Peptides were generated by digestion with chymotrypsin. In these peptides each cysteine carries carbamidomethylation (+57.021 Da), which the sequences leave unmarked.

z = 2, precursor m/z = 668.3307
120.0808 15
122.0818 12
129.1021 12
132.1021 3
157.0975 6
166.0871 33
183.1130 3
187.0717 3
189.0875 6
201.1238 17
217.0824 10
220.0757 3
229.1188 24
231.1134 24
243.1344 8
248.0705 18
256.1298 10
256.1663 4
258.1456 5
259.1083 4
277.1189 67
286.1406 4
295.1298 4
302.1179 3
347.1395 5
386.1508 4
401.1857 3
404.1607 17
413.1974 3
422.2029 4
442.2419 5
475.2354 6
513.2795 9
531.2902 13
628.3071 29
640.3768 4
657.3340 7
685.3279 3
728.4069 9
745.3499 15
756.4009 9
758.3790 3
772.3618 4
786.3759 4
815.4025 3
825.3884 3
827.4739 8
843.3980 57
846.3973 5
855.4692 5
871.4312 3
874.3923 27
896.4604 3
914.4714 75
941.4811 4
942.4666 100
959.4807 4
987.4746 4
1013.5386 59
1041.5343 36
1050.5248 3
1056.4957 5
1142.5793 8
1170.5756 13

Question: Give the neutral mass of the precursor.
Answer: 1334.647 Da, found by subtracting 1.00728 from the m/z and multiplying the difference by 2.

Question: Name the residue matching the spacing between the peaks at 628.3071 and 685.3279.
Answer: A difference of 57.0208 is observed; it matches glycine (G), residue mass 57.0215.

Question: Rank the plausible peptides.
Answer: ADVARDGTGVVEF (confidence 98%)

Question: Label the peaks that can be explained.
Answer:
| m/z | ion |
|---|---|
| 120.0808 | imm(F) |
| 129.1021 | int(GV-CO) |
| 157.0975 | int(GV) |
| 166.0871 | y1 |
| 187.0717 | b2 |
| 201.1238 | int(VE-CO) |
| 229.1188 | int(VE) |
| 256.1663 | int(GVV) |
| 258.1456 | a3 |
| 277.1189 | y2-H2O |
| 286.1406 | b3 |
| 295.1298 | y2 |
| 413.1974 | b9-H2O^2 |
| 422.2029 | b9^2 |
| 442.2419 | int(DVAR) |
| 513.2795 | b5 |
| 628.3071 | b6 |
| 657.3340 | a7 |
| 685.3279 | b7 |
| 758.3790 | a8 |
| 786.3759 | b8 |
| 815.4025 | a9 |
| 825.3884 | b9-H2O |
| 843.3980 | b9 |
| 914.4714 | a10 |
| 942.4666 | b10 |
| 1013.5386 | a11 |
| 1041.5343 | b11 |
| 1050.5248 | y10 |
| 1142.5793 | a12 |
| 1170.5756 | b12 |

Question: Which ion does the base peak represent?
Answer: m/z 942.4666 corresponds to b10, i.e. the first 10 residues (ADVARDGTGV), charge 1+.

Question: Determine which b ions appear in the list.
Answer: b2, b3, b5, b6, b7, b8, b9, b10, b11 and b12.